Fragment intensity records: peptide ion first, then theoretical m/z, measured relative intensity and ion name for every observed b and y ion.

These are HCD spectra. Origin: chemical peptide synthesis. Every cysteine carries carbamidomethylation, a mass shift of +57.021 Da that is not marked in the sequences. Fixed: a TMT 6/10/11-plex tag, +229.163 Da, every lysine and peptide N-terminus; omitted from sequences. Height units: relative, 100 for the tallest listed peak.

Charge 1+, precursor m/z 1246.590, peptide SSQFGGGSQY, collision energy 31
317.202:22 = b1
404.234:36 = b2
532.293:100 = b3
679.361:77 = b4
736.383:50 = b5
793.404:45 = b6
850.426:53 = b7
937.458:56 = b8
1065.516:67 = b9

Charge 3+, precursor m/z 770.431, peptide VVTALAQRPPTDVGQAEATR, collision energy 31
175.119:14 = y1
329.239:24 = b1
347.204:15 = y3
428.307:12 = b2
529.355:5 = b3
534.840:63 = b8++
547.283:1 = y5
600.392:14 = b4
621.310:24 = y12++
682.417:2 = b11++
699.360:2 = y13++
713.476:13 = b5
732.363:4 = y7
739.930:100 = b12++
763.390:2 = y14++
784.513:9 = b6
789.464:8 = b13++
798.908:5 = y15++
817.975:4 = b14++
831.432:60 = y8
855.450:5 = y16++
882.004:11 = b15++
890.969:7 = y17++
912.572:4 = b7
917.523:7 = b16++
941.492:20 = y18++
946.459:2 = y9
982.044:23 = b17++
991.027:37 = y19++
1017.563:8 = b18++
1047.506:1 = y10
1068.087:8 = b19++
1144.559:3 = y11
1241.612:37 = y12

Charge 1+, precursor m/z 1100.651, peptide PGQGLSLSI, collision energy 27
384.244:9 = b2
512.303:46 = b3
569.324:22 = b4
682.409:67 = b5
769.441:56 = b6
882.525:100 = b7
969.557:62 = b8

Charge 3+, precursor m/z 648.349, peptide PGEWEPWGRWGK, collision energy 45
376.276:42 = y1
384.244:19 = b2
388.242:2 = y4++
416.753:3 = y5++
433.297:61 = y2
509.793:2 = y6++
513.287:100 = b3
558.319:24 = y7++
619.377:48 = y3
699.366:50 = b4
715.880:3 = y9++
775.478:3 = y4
828.409:56 = b5
832.499:6 = y5
925.462:5 = b6
1018.578:3 = y6
1115.631:23 = y7
1168.562:3 = b8
1244.674:4 = y8